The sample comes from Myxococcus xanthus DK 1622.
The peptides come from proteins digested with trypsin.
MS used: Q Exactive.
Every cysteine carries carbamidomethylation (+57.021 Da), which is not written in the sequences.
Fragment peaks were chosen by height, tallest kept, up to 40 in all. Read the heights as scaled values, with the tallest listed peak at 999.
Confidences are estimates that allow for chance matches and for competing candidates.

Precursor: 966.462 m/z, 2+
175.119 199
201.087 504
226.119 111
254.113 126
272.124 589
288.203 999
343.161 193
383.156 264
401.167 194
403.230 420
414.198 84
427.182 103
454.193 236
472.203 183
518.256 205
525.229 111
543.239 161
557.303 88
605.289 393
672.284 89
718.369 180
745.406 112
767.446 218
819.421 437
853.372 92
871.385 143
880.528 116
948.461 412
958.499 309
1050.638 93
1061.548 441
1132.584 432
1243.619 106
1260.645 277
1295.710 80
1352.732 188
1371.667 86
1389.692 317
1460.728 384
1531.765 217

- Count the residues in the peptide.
  The peptide is 18 residues long.

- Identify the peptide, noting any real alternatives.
  EAAEAAEQALETLSN(deam)DIR [confident]

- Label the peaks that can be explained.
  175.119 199 y1
201.087 504 b2
226.119 111 none
254.113 126 b3-H2O
272.124 589 b3
288.203 999 y2
343.161 193 internal-AAEA
383.156 264 b4-H2O
401.167 194 b4
403.230 420 y3
414.198 84 none
427.182 103 none
454.193 236 b5-H2O
472.203 183 b5
518.256 205 y4
525.229 111 b6-H2O
543.239 161 b6
557.303 88 none
605.289 393 y5
672.284 89 b7
718.369 180 y6
745.406 112 none
767.446 218 none
819.421 437 y7
853.372 92 b9-H2O
871.385 143 b9
880.528 116 none
948.461 412 y8
958.499 309 none
1050.638 93 none
1061.548 441 y9
1132.584 432 y10
1243.619 106 y11-NH3
1260.645 277 y11
1295.710 80 none
1352.732 188 none
1371.667 86 y12-H2O
1389.692 317 y12
1460.728 384 y13
1531.765 217 y14

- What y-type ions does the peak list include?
  y1, y2, y3, y4, y5, y6, y7, y8, y9, y10, y11, y12, y13 and y14.